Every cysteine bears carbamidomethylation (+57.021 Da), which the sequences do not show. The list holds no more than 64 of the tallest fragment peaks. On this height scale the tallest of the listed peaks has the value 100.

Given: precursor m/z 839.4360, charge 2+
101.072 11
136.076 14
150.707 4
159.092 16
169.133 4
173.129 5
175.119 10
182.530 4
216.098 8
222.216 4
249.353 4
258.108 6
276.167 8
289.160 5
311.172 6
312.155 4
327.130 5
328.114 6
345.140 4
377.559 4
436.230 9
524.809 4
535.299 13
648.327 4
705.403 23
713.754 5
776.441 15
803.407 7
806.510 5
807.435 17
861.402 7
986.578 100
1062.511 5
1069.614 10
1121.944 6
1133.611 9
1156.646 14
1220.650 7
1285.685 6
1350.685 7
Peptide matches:
* LSQESM(+15.99)PLAGLVFNR, 0.99
Calculated mass: 1676.8556 Da
Taxon: Mycobacterium tuberculosis
Observed mass: 1676.857 Da
Order taken from the database: L1-E4, P7-L8, G10-L11
Ions assigned: 986.578 is y9; 705.403 is y6; 807.435 is p-CH4SO++; 776.441 is y7; 1156.646 is y11-CH4SO; 535.299 is y4; 101.072 is imm. Q; 175.119 is y1; 1069.614 is y10-CH4SO; 436.230 is y3; 1133.611 is y10; 216.098 is internal-SQ; 1220.650 is y11; 1285.685 is y12-CH4SO; 311.172 is b3-H2O; 258.108 is internal-QE; 289.160 is y2; 173.129 is a2; 327.130 is internal-SQE-H2O; 312.155 is b3-NH3; 345.140 is internal-SQE

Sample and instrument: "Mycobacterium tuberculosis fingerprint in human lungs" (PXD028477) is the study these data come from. The study covers Homo sapiens and Mycobacterium tuberculosis H37Rv. Experimental condition: material: exhaled breath condensate; extract: total protein, trypsin digest. Digestion: trypsin. Which instrument? Q Exactive HF-X.